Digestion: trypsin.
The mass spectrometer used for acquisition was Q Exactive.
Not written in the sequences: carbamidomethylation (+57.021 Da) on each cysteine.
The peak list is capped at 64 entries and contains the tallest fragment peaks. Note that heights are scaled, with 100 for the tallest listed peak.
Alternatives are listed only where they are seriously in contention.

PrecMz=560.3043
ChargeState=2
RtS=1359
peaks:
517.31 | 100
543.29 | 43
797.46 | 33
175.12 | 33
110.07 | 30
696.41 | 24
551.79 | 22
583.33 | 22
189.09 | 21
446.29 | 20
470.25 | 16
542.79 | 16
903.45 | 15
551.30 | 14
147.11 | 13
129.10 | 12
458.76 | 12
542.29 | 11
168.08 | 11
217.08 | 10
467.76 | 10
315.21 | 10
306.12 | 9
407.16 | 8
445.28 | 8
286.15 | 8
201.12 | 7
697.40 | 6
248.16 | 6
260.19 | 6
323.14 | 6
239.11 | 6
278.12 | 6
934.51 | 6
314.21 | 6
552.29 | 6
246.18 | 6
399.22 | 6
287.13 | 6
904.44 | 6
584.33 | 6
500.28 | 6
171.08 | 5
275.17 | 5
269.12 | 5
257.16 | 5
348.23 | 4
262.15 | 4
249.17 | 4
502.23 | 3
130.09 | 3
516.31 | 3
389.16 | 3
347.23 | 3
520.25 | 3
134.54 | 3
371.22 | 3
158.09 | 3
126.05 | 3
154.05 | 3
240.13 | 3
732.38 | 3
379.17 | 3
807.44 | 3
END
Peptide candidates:
1. QGHTLLAHSR	very strong, 99%
Calculated monoisotopic mass: 1118.5945 Da
Mass error: -0.4 ppm
Precursor neutral mass: 1118.594 Da
Stretches of unproven order: Q1-G2, A7-H8
Peak annotations: 110.07 immonium H | 158.09 a2 | 168.08 b2-18 | 175.12 y1 | 262.15 y2 | 306.12 b3-17 | 323.14 b3 | 407.16 b4-17 | 458.76 y8-18^2 | 467.76 y8^2 | 470.25 y4 | 520.25 b5-17 | 551.30 precursor-18^2 | 551.79 precursor-17^2 | 583.33 y5 | 696.41 y6 | 797.46 y7 | 934.51 y8